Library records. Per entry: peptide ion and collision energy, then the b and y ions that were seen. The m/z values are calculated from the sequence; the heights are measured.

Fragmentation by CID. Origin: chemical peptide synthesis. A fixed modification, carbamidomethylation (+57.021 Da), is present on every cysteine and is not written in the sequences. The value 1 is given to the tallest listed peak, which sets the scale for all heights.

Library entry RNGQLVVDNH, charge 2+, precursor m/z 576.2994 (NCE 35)
BEGIN PEAKS
270.120 / 0.306 y2
271.151 / 0.032 b2
285.161 / 0.016 b5++
385.147 / 0.242 y3
441.227 / 0.032 y8++
456.231 / 0.065 b4
484.215 / 0.274 y4
569.315 / 0.145 b5
583.283 / 0.065 y5
668.384 / 0.419 b6
696.367 / 0.032 y6
767.452 / 0.500 b7
824.426 / 0.016 y7
881.448 / 0.048 y8
882.479 / 1.000 b8
996.522 / 0.532 b9
END PEAKS

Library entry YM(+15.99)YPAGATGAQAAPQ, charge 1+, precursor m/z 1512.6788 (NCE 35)
BEGIN PEAKS
743.368 / 0.020 y8
770.318 / 0.020 b7
871.365 / 0.050 b8
999.424 / 0.050 b10
1039.517 / 0.130 y12
1127.483 / 0.090 b11
1198.520 / 0.180 b12
1202.580 / 0.110 y13
1269.557 / 1.000 b13
1366.610 / 0.010 b14
END PEAKS

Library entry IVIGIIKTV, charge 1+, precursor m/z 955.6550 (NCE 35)
BEGIN PEAKS
326.244 / 0.020 b3
347.229 / 0.060 y3
383.265 / 0.350 b4
460.313 / 0.100 y4
496.349 / 0.770 b5
573.397 / 0.010 y5
609.433 / 0.480 b6
630.419 / 0.100 y6
737.528 / 0.210 b7
743.503 / 0.150 y7
838.576 / 1.000 b8
842.571 / 0.010 y8
END PEAKS

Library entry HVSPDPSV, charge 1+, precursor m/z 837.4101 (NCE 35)
BEGIN PEAKS
237.135 / 0.050 b2
302.171 / 0.270 y3
324.167 / 0.120 b3
417.198 / 0.060 y4
421.219 / 0.010 b4
514.251 / 0.330 y5
536.246 / 1.000 b5
601.283 / 0.720 y6
700.351 / 0.040 y7
720.331 / 0.090 b7
END PEAKS

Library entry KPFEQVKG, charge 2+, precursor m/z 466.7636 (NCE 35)
BEGIN PEAKS
204.134 / 0.136 y2
226.155 / 0.102 b2
303.203 / 0.034 y3
354.190 / 0.017 y6++
373.223 / 0.034 b3
402.716 / 0.339 y7++
429.248 / 0.102 b7++
431.261 / 0.051 y4
502.266 / 0.085 b4
560.304 / 0.068 y5
630.325 / 0.119 b5
707.372 / 0.186 y6
729.393 / 1.000 b6
804.425 / 0.695 y7
END PEAKS

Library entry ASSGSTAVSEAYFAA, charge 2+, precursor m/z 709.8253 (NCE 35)
BEGIN PEAKS
308.160 / 0.065 y3
471.224 / 0.174 y4
491.210 / 0.022 b6
542.261 / 0.217 y5
562.247 / 0.174 b7
661.315 / 0.631 b8
671.304 / 0.130 y6
748.347 / 0.087 b9
758.336 / 1.000 y7
857.404 / 0.304 y8
877.390 / 0.196 b10
928.441 / 0.065 y9
948.427 / 0.261 b11
1029.489 / 0.043 y10
1111.490 / 0.456 b12
1258.559 / 0.304 b13
END PEAKS

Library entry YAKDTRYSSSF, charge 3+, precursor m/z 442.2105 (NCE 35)
BEGIN PEAKS
166.086 / 0.120 y1
235.108 / 0.010 b2
253.118 / 0.020 y2
424.201 / 0.030 y7++
427.182 / 0.030 y4
478.230 / 0.020 b4
493.241 / 0.020 b8++
536.757 / 0.090 b9++
545.762 / 0.010 y9++
580.273 / 1.000 b10++
END PEAKS

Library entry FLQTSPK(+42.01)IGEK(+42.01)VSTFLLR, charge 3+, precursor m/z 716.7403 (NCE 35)
BEGIN PEAKS
201.147 / 0.010 y3++
261.160 / 0.070 b2
274.681 / 0.010 y4++
288.203 / 0.200 y2
368.721 / 0.040 y6++
389.218 / 0.060 b3
401.287 / 0.200 y3
418.255 / 0.040 y7++
422.732 / 0.030 b7++
479.274 / 0.080 b8++
490.266 / 0.120 b4
503.308 / 0.110 y8++
507.785 / 0.040 b9++
548.355 / 0.250 y4
567.830 / 0.130 y9++
572.306 / 0.030 b10++
577.298 / 0.270 b5
596.340 / 0.280 y10++
649.403 / 0.250 y5
652.882 / 0.130 y11++
657.359 / 0.410 b11++
674.351 / 0.190 b6
706.893 / 1.000 b12++
736.435 / 0.620 y6
737.935 / 0.220 y12++
750.409 / 0.110 b13++
786.461 / 0.520 y13++
800.933 / 0.070 b14++
829.977 / 0.150 y14++
835.504 / 0.230 y7
844.456 / 0.170 b7
874.467 / 0.180 b15++
880.501 / 0.140 y15++
931.009 / 0.460 b16++
944.531 / 0.680 y16++
957.540 / 0.420 b8
987.551 / 0.570 b17++
1001.073 / 0.110 y17++
1005.609 / 0.040 y8
1134.652 / 0.040 y9
1143.604 / 0.050 b10
1191.673 / 0.050 y10
1304.757 / 0.040 y11
1313.710 / 0.030 b11
END PEAKS

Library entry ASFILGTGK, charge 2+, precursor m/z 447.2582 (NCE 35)
BEGIN PEAKS
147.113 / 0.020 y1
159.076 / 0.220 b2
204.134 / 0.050 y2
305.182 / 0.090 y3
306.145 / 0.160 b3
362.203 / 0.900 y4
368.224 / 1.000 y7++
411.740 / 0.120 y8++
419.229 / 0.940 b4
475.287 / 0.900 y5
532.313 / 0.510 b5
588.372 / 0.850 y6
589.334 / 0.290 b6
690.382 / 0.050 b7
735.440 / 0.960 y7
747.404 / 0.140 b8
822.472 / 0.050 y8
END PEAKS